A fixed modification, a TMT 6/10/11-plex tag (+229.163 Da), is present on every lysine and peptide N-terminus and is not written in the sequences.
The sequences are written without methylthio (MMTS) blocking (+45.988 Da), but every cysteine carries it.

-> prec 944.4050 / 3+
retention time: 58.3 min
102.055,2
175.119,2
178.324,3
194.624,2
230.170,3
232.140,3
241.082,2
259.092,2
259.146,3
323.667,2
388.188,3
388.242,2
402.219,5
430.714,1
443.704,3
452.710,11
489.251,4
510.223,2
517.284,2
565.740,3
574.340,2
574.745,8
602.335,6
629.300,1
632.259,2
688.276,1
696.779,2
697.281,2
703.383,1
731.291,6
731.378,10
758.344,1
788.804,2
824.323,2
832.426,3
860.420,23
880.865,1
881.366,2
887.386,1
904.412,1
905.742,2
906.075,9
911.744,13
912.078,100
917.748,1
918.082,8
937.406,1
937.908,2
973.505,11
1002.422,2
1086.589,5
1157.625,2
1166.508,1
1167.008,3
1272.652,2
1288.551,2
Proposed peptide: GDSIEEILADS[Phospho]EDEDEEEERGR (prob. 99%)
Modifications: phosphorylation on S11
Elemental formula: C107[13C]4H177N29[15N]O54P
Calculated mass: 2830.1869 Da
Bonds covered: 20 of 21
Organism: Mus musculus
Order not shown by the fragments: G1-D2
Labelled peaks:
102.055,2 (imm. E)
175.119,2 (y1)
178.324,3 (?)
194.624,2 (y3 2+)
230.170,3 (tag ion)
232.140,3 (y2)
241.082,2 (int. EE-H2O)
259.092,2 (int. EE)
259.146,3 (y4 2+)
323.667,2 (y5 2+)
388.188,3 (y6 2+)
388.242,2 (y3)
402.219,5 (b2)
430.714,1 (?)
443.704,3 (y7-H2O 2+)
452.710,11 (y7 2+)
489.251,4 (b3)
510.223,2 (y8 2+)
517.284,2 (y4)
565.740,3 (y9-H2O 2+)
574.340,2 (a4)
574.745,8 (y9 2+)
602.335,6 (b4)
629.300,1 (y5-NH3)
632.259,2 (y10 2+)
688.276,1 (?)
696.779,2 (y11 2+)
697.281,2 (y11 2+ iso1)
703.383,1 (a5)
731.291,6 (y12-H3PO4 2+)
731.378,10 (b5)
758.344,1 (y6-NH3)
788.804,2 (y13-H3PO4 2+)
824.323,2 (y14-H3PO4 2+)
832.426,3 (a6)
860.420,23 (b6)
880.865,1 (y15-H3PO4 2+)
881.366,2 (y15-H3PO4 2+ iso1)
887.386,1 (y7-NH3)
904.412,1 (y7)
905.742,2 (?)
906.075,9 (?)
911.744,13 (prec-H3PO4 3+)
912.078,100 (?)
917.748,1 (?)
918.082,8 (?)
937.406,1 (y16-H3PO4 2+)
937.908,2 (y16-H3PO4 2+ iso1)
973.505,11 (b7)
1002.422,2 (y8-NH3)
1086.589,5 (b8)
1157.625,2 (b9)
1166.508,1 (y20-H3PO4 2+)
1167.008,3 (y20-H3PO4 2+ iso1)
1272.652,2 (b10)
1288.551,2 (?)

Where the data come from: Species of origin: Mus musculus. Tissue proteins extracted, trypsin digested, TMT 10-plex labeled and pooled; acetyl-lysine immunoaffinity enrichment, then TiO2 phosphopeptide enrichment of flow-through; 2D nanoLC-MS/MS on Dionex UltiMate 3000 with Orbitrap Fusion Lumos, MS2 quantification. The sample: strain: C57BL/6J; material: quadriceps muscle; extract: TiO2 phosphopeptide enrichment (acetyl-lysine flow-through); sex: male; mixed groups: young, aged, aged + Corylin, pooled reference. Digestion: trypsin. Analysis was carried out on Orbitrap Fusion Lumos.